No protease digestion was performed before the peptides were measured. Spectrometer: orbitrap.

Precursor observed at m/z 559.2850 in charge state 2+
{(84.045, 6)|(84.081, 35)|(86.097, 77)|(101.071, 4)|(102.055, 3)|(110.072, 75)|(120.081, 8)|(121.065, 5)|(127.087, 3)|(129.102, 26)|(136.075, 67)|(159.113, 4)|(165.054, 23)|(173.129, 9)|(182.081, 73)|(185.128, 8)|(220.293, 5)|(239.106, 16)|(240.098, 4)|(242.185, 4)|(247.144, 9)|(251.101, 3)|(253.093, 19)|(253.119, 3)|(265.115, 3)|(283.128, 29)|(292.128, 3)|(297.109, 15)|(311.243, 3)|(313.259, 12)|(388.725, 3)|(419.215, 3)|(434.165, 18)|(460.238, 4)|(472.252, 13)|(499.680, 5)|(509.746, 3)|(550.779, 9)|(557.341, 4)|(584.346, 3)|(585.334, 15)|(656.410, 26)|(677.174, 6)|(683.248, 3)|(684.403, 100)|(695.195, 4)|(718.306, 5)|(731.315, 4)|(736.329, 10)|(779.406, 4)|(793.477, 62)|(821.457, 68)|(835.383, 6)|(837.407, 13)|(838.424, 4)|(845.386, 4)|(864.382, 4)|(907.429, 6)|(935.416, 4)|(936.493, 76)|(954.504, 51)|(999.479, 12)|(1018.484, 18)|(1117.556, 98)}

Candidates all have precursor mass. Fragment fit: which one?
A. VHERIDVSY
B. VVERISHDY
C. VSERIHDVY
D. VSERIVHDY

VSERIVHDY, choice D. Matches among the b and y ions: 4 for A, 8 for B, 8 for C and 10 for D.

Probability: 0.99
Marked peaks:
* 182.08 = y1
* 297.11 = y2
* 434.17 = y3
* 1018.48 = y8
* 509.75 = y8++
* 472.25 = b4
* 585.33 = b5
* 684.40 = b6
* 821.46 = b7
* 936.49 = b8
* 460.24 = b8-NH3++
* 159.11 = a2
* 557.34 = a5
* 656.41 = a6
* 550.78 = prec-NH3++
* 1117.56 = prec
* 253.09 = int(HD)
* 84.05 = imm(E-H2O)
* 86.10 = imm(L/I)
* 102.06 = imm(E)
* 110.07 = imm(H)
* 136.08 = imm(Y)